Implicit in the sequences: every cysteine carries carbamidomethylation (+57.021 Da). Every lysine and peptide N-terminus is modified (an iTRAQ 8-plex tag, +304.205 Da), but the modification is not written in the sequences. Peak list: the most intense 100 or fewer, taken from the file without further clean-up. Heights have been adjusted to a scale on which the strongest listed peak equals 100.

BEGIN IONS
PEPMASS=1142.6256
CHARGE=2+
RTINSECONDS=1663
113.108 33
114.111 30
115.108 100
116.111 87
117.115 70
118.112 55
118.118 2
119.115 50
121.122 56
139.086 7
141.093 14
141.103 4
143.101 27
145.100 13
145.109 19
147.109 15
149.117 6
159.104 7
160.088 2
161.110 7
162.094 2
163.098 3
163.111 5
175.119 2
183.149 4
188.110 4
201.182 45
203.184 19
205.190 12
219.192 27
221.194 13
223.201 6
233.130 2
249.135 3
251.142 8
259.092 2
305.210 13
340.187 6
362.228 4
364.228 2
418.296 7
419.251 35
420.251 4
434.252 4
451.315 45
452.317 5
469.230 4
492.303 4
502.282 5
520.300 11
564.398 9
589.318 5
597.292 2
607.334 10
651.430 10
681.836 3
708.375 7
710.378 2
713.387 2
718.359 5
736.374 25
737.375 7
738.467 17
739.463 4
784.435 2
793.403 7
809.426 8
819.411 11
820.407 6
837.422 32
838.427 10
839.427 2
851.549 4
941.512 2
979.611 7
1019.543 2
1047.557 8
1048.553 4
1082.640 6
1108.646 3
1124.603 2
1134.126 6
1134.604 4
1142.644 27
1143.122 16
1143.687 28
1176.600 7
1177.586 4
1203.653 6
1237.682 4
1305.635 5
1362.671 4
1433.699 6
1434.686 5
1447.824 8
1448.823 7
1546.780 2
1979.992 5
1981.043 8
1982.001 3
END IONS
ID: NTSETPIEEGAISSLK (confidence 0.99)
Modifications: only the fixed ones; Formula: C84[13C]14H166N24[15N]2O35; Precursor mass error: -2.3 ppm; Matched intensity: 65%; Bond coverage: 14 of 15; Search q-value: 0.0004; Organism: Microcystis aeruginosa; Neutral mass: 2283.237 Da
Annotation: 451.315 y1; 564.398 y2; 651.430 y3; 738.467 y4; 851.549 y5; 979.611 y7; 1108.646 y8; 1237.682 y9; 1447.824 y11; 419.251 b1; 520.300 b2; 607.334 b3; 736.374 b4; 837.422 b5; 1047.557 b7; 1176.600 b8; 1305.635 b9; 1362.671 b10; 1433.699 b11; 1546.780 b12; 589.318 b3-18; 718.359 b4-18; 819.411 b5-18; 492.303 a2; 708.375 a4; 809.426 a5; 259.092 EE internal; 340.187 PIE internal; 469.230 PIEE internal; 305.210 intact tag; 113.108 tag reporter; 114.111 tag reporter; 115.108 tag reporter; 116.111 tag reporter; 117.115 tag reporter; 118.112 tag reporter; 118.118 tag reporter; 119.115 tag reporter; 121.122 tag reporter; 420.251 b1 M+1; 452.317 y1 M+1; 737.375 b4 M+1; 838.427 b5 M+1; 839.427 b5 M+2; 1048.553 b7 M+1; 1448.823 y11 M+1

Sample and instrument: Origin (species): Microcystis aeruginosa. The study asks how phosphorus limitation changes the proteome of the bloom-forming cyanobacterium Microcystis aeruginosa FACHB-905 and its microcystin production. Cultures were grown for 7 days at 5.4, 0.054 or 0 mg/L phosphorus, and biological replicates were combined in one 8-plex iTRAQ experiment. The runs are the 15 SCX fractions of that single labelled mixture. Sample details: strain: FACHB-905; material: cells; medium: BG-11 with varied phosphorus; time: 7 days; mixed conditions: phosphorus 5.4 mg/L (2 replicates), 0.054 mg/L (3 replicates), 0 mg/L (3 replicates); fraction: SCX fraction 5. Digestion enzyme: trypsin. Acquired on Q Exactive HF with HCD.